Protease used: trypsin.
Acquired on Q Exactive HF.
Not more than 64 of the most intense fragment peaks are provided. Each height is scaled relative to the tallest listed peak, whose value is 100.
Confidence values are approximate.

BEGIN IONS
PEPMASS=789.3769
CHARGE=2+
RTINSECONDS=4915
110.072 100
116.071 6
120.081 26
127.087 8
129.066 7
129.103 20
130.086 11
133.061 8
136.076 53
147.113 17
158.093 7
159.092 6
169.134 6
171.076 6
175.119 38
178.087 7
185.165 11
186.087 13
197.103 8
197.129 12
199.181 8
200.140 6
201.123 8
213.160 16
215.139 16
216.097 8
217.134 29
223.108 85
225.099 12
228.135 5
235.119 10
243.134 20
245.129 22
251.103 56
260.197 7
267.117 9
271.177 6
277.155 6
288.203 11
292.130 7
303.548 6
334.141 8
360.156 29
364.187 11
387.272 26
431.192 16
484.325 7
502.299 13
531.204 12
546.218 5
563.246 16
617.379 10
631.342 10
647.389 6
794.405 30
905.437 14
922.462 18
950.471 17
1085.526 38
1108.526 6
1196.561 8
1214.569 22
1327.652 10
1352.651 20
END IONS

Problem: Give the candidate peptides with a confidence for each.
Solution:
1. SYLEYQYEDVLR (high)

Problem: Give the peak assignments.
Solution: 136.076 Imm-Y, 158.093 y1-NH3, 175.119 y1, 185.165 internal VL-CO, 213.160 internal VL, 215.139 internal LE-CO, 223.108 a2, 243.134 internal LE, 251.103 b2, 271.177 y2-NH3, 277.155 internal YL, 288.203 y2, 292.130 internal YQ, 364.187 b3, 387.272 y3, 502.299 y4, 631.342 y5, 794.405 y6, 905.437 y7-NH3, 922.462 y7, 1085.526 y8, 1196.561 y9-H2O, 1214.569 y9, 1327.652 y10

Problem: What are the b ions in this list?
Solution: b2 and b3.